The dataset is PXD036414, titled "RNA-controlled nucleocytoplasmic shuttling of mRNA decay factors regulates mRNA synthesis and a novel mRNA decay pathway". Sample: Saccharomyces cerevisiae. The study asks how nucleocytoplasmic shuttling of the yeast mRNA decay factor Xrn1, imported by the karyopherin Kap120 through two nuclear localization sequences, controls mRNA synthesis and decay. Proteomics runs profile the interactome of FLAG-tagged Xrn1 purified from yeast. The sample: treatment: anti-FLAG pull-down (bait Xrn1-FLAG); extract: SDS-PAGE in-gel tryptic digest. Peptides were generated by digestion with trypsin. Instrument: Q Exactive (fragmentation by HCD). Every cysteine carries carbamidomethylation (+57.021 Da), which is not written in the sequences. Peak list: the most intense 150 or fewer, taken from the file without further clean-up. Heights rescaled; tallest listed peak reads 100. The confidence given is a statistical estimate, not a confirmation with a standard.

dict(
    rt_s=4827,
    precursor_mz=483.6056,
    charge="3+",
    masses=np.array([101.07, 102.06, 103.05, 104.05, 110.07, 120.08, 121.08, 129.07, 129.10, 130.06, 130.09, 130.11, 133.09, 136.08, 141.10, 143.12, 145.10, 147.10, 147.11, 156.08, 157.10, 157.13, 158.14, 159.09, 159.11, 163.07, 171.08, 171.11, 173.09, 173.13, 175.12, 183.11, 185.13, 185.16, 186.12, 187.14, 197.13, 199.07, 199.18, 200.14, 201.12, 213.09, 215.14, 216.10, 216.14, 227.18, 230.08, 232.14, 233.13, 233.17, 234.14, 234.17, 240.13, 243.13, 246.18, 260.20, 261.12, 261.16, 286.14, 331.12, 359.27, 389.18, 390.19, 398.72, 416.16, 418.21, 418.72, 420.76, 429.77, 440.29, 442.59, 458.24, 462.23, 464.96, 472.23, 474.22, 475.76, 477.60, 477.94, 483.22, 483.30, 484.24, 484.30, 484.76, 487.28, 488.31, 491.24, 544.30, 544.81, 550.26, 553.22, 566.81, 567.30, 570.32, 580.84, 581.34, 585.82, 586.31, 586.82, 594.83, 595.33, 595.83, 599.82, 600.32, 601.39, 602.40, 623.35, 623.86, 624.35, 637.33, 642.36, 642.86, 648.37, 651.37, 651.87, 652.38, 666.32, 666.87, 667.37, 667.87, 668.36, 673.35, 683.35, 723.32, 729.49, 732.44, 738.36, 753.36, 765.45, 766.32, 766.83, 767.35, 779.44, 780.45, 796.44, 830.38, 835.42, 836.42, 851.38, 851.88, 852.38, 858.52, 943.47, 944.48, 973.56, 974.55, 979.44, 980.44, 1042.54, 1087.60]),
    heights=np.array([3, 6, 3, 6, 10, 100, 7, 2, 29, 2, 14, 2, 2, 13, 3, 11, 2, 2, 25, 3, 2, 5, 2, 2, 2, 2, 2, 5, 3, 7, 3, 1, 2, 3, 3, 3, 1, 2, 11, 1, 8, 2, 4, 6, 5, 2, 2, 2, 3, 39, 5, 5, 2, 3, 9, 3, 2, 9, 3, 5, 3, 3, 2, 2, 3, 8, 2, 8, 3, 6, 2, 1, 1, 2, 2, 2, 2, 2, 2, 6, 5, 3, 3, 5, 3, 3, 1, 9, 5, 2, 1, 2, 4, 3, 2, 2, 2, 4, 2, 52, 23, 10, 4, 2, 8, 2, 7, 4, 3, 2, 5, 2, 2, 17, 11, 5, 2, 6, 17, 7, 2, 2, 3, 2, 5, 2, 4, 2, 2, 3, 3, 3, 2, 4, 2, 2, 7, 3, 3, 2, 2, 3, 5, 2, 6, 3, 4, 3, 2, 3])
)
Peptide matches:
  FLTNDEKLEIVK, probability 99%
Modified residues: none
Theoretical neutral mass: 1447.7922 Da
Cleavages seen: 11 of 11
Source protein: Cysteine--tRNA ligase (YNL247W, P53852)
Position in protein: 663-674
Taxon: Saccharomyces cerevisiae
Measured neutral mass: 1447.795 Da
Order not shown by the fragments: none
Interpreted peaks: 147.11 -> y1; 246.18 -> y2; 359.27 -> y3; 488.31 -> y4; 601.39 -> y5; 729.49 -> y6; 858.52 -> y7; 429.77 -> y7++; 973.56 -> y8; 487.28 -> y8++; 1087.60 -> y9; 544.30 -> y9++; 594.83 -> y10++; 651.37 -> y11++; 261.16 -> b2; 129.10 -> y1-H2O; 130.09 -> y1-NH3; 420.76 -> y7-H2O++; 585.82 -> y10-H2O++; 586.31 -> y10-NH3++; 642.36 -> y11-H2O++; 458.24 -> b4-H2O; 233.17 -> a2; 477.60 -> parent-H2O+++; 187.14 -> internal-LT-CO; 197.13 -> internal-LT-H2O; 215.14 -> internal-LT; 216.10 -> internal-TN; 230.08 -> internal-ND; 243.13 -> internal-LE; 331.12 -> internal-TND; 102.06 -> imm(E); 120.08 -> imm(F); 121.08 -> imm(F) 13C; 130.11 -> y1-H2O 13C; 234.17 -> a2 13C; 477.94 -> parent-H2O+++ 13C; 544.81 -> y9++ 13C; 586.82 -> y10-NH3++ 13C; 595.33 -> y10++ 13C; 595.83 -> y10++ 13C2; 602.40 -> y5 13C; 642.86 -> y11-H2O++ 13C; 651.87 -> y11++ 13C; 652.38 -> y11++ 13C2; 974.55 -> y8 13C